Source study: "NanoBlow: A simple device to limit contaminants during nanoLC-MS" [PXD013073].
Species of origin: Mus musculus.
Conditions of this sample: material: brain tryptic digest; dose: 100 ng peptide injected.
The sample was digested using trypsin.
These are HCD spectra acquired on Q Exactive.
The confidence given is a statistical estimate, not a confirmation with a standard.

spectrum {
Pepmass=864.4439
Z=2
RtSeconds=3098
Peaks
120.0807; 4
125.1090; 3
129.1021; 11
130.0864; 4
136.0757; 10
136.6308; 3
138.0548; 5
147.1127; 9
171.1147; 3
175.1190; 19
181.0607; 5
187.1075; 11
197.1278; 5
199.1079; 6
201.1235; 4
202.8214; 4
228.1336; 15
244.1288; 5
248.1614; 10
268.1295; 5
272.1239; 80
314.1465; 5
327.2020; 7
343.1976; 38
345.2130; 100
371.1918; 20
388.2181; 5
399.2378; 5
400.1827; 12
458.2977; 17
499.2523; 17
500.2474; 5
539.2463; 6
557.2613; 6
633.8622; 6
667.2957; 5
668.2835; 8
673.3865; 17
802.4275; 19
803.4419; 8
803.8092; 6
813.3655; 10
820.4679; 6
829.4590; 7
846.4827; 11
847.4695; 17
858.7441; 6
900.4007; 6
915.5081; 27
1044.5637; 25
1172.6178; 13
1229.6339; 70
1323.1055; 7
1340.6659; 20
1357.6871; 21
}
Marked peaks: 147.1127 = y1, 248.1614 = y2, 345.2130 = y3, 458.2977 = y4, 673.3865 = y6, 802.4275 = y7, 915.5081 = y8, 1044.5637 = y9, 1172.6178 = y10, 1229.6339 = y11, 1357.6871 = y12, 272.1239 = b3, 371.1918 = b4, 499.2523 = b5, 813.3655 = b8, 130.0864 = y1-NH3, 327.2020 = y3-H2O, 1340.6659 = y12-NH3, 539.2463 = b6-NH3, 667.2957 = b7-NH3, 129.1021 = a2, 244.1288 = a3, 343.1976 = a4, 199.1079 = int PT, 228.1336 = int VQ, 314.1465 = int QGQ, 400.1827 = int GDVQ
Interpretation: VGDVQGQELESQLPTK, 99%
Chemical formula: C73H122N20O28 | Theoretical neutral mass: 1726.8737 Da | Precursor error: -0.3 ppm | Matched intensity: 76% | Backbone bonds with an ion: 12 of 15 | From protein: Deubiquitinating protein VCPIP1 (Vcpip1, Q8CDG3) | Species: Mus musculus | Order not shown by the fragments: V1-D3, S11-Q12